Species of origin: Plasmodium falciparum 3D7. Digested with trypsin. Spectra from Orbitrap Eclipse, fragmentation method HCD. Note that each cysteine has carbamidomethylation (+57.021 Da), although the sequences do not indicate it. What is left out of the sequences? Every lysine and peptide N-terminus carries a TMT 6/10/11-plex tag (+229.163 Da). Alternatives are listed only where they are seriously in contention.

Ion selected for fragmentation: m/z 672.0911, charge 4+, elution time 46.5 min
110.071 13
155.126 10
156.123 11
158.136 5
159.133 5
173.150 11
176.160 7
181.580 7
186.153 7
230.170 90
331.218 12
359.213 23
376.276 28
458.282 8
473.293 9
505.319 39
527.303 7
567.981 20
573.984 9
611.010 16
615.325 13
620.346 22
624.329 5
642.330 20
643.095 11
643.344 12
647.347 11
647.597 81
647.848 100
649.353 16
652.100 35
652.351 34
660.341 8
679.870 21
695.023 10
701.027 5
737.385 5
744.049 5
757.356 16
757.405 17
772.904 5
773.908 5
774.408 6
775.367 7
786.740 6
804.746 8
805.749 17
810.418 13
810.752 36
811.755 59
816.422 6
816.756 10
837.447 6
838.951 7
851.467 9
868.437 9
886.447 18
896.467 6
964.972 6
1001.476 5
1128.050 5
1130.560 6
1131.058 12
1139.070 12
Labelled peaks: y(1) +K (376.28); y(2) +E (505.32); y(3) +D (620.35); y(4) +H (757.41); y(5) +E (886.45); y(6) +D (1001.48); y(7)++ +K (679.87); y(8)++ +D (737.39); y(9)+++ +K (611.01); y(10)+++ +D (649.35); b(1) +E (359.21); b(2) +V (458.28); b(10)++ (964.97); y(5)-H2O (868.44); b(3)-H3PO4 (527.30); b(4)-H3PO4 (642.33); b(5)-H3PO4 (757.36); b(7)-H3PO4++ (615.33); b(9)-H3PO4++ (851.47); a(1) (331.22); precursor-H3PO4++++ (647.60); imm H (110.07); cleaved tag (230.17); precursor-H3PO4++++ isotope (647.85)
Sequence: EVS(+79.97)DDKDKDEHDEK
How sure: 99%
Formula: C99[13C]16H186N23[15N]4O43P
Precursor mass error: -0.0 ppm
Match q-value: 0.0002
Protein match: Polyadenylate-binding protein-interacting protein 1, putative (PF3D7_1107300, Q8IIS9)
Observed mass: 2684.335 Da
Order taken from the database: S3-D4